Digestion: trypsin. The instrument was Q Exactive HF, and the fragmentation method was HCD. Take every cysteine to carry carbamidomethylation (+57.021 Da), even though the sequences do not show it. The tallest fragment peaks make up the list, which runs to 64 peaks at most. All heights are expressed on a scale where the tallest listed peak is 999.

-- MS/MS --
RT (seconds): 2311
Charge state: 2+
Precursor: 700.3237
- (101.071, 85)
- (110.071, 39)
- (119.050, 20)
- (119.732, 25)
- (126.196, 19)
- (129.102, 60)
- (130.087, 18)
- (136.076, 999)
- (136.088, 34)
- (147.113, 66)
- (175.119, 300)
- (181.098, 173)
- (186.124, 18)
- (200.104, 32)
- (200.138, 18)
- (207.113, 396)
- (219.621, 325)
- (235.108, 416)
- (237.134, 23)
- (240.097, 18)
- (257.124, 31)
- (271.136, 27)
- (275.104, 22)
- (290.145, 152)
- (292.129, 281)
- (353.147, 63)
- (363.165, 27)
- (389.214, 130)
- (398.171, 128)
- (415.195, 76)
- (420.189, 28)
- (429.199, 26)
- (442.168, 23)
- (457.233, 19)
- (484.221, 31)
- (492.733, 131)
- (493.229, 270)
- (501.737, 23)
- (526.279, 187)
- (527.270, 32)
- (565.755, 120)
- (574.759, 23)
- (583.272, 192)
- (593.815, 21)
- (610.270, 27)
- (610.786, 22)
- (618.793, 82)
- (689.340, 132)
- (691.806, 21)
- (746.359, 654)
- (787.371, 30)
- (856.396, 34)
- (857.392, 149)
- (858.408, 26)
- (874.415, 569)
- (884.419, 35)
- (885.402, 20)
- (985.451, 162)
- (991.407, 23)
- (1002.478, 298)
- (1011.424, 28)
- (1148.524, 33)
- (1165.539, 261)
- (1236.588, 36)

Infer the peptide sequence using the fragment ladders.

Taking the precursor at m/z 700.3237 with its charge of 2+, we get a neutral mass of 1398.633 Da.

Reading the y ions from the C-terminus, with water plus a proton (19.018) as the start:
y1 175.119: +156.101 = R
y2 290.145: +115.026 = D
y3 389.214: +99.069 = V
y4 526.279: +137.065 = H
y5 689.340: +163.061 = Y
y6 746.359: +57.019 = G
y7 874.415: +128.056 = Q
y8 1002.478: +128.063 = Q
y9 1165.539: +163.061 = Y
y10 1236.588: +71.049 = A
End of the y ladder to MH+: 163.05 = Y

Stepping through the b ions from the N-terminus, beginning from a proton (1.007):
b2 235.108: +234.101 = possibly A + Y, or F + S, or H + P (order not shown)
b3 398.171: +163.063 = Y
b ion 1011.424: +613.253 = an open gap
Going from the last b ion to the whole peptide (MH+ minus water): 370.21 = an open gap

matched_peptide = YAYQQGYHVDR; calculated_mass = 1398.632 Da.

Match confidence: secure, 99%
Fragment ions: 136.08: immonium Y | 746.36: y6+ | 874.42: y7+ | 235.11: b2+ | 207.11: a2+ | 175.12: y1+ | 1002.48: y8+ | 292.13: internal YQ | 493.23: y8-NH3++ | 1165.54: y9+ | 583.27: y9++ | 526.28: y4+ | 985.45: y8-NH3+ | 290.15: y2+ | 857.39: y7-NH3+ | 689.34: y5+ | 492.73: y8-H2O++ | 389.21: y3+ | 398.17: b3+ | 101.07: immonium Q | 618.79: y10++ | 110.07: immonium H | 1236.59: y10+ | 856.40: y7-H2O+ | 1148.52: y9-NH3+ | 257.12: internal QQ | 420.19: internal YQQ | 1011.42: b8+ | 610.27: y10-NH3++ | 363.17: internal AYQ | 429.20: y7-NH3++ | 501.74: y8++ | 237.13: internal HV | 574.76: y9-NH3++ | 691.81: prec-NH3++